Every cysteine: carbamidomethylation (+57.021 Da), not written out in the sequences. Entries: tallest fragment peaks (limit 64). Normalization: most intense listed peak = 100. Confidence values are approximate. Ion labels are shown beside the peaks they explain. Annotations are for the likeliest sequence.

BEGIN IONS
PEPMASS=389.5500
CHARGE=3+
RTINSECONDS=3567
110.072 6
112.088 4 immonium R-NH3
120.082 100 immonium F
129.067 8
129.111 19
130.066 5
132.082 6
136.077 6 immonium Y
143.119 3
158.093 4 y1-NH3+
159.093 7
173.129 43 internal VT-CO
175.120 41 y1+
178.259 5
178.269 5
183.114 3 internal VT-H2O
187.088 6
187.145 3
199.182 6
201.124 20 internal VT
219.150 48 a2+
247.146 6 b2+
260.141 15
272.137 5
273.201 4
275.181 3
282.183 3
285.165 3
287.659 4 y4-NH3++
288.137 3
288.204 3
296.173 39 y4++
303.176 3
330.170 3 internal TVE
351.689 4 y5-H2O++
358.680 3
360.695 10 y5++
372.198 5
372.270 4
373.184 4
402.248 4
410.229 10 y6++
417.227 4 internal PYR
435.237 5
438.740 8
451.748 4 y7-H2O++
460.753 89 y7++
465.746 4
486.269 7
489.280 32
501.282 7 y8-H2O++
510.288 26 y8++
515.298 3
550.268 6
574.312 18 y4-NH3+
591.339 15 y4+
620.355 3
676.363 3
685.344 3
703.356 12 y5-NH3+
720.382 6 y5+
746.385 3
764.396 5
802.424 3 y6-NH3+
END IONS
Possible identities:
- FVTVEPYRR (confident)
Elemental formula: C54H83N15O14
Precursor mass error: +3.2 ppm
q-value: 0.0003
From protein: Probable acetyltransferase protein (RHE_CH03633, Q2K448)
Taxon: Rhizobium etli
Residues whose order the peaks leave open: P6-R8

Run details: Source organism: Rhizobium etli CFN 42. The sample: strain: CFN42; material: bacteroids from root nodules; setting: symbiosis with Phaseolus vulgaris; time: 18 days post-inoculation. Enzymatic digestion was performed using trypsin. Fragmentation was carried out by HCD, with LTQ as the instrument.